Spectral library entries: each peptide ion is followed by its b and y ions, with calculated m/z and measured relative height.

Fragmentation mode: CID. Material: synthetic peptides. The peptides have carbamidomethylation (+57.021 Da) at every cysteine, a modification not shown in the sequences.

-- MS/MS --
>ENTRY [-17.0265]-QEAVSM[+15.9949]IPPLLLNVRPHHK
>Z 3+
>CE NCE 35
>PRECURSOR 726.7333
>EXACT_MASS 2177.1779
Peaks
[312.119,4%] b3
[411.187,12%] b4
[498.219,4%] b5
[518.283,2%] y4
[557.336,5%] y9 2+
[645.255,4%] b6
[662.404,3%] y11 2+
[674.385,1%] y5
[710.930,100%] y12 2+
[758.339,8%] b7
[767.472,30%] y13 2+
[840.990,22%] y14 2+
[884.506,88%] y15 2+
[887.496,4%] y7
[948.014,2%] b17 2+
[1000.580,2%] y8
[1016.543,1%] b18 2+

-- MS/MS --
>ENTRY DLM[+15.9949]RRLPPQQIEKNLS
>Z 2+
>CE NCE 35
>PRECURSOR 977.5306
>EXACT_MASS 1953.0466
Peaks
[532.255,6%] b4
[590.314,2%] y5
[688.356,4%] b5
[703.398,4%] y6
[711.907,2%] y12 2+
[747.398,7%] b12 2+
[789.957,4%] y13 2+
[801.440,7%] b6
[811.446,11%] b13 2+
[831.457,6%] y7
[863.475,19%] y14 2+
[868.467,7%] b14 2+
[898.493,6%] b7
[920.017,100%] y15 2+
[925.009,44%] b15 2+
[959.516,46%] y8
[1153.621,13%] y10
[1266.705,4%] y11

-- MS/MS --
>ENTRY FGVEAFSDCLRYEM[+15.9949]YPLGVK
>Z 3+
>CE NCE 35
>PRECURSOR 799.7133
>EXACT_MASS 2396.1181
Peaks
[303.203,1%] y3
[304.166,4%] b3
[416.287,1%] y4
[433.208,7%] b4
[476.744,3%] y8 2+
[504.245,5%] b5
[513.340,1%] y5
[558.276,1%] y9 2+
[636.326,8%] y10 2+
[641.798,3%] b11 2+
[651.314,7%] b6
[676.403,2%] y6
[692.868,5%] y11 2+
[723.330,2%] b12 2+
[738.346,2%] b7
[772.884,10%] y12 2+
[787.851,9%] b13 2+
[823.438,2%] y7
[830.397,13%] y13 2+
[853.373,2%] b8
[861.369,2%] b14 2+
[873.913,47%] y14 2+
[947.447,72%] y15 2+
[952.481,1%] y8
[982.966,66%] y16 2+
[1047.969,70%] b17 2+
[1076.479,4%] b18 2+
[1097.021,100%] y18 2+
[1115.544,4%] y9
[1125.532,3%] y19 2+
[1126.487,12%] b10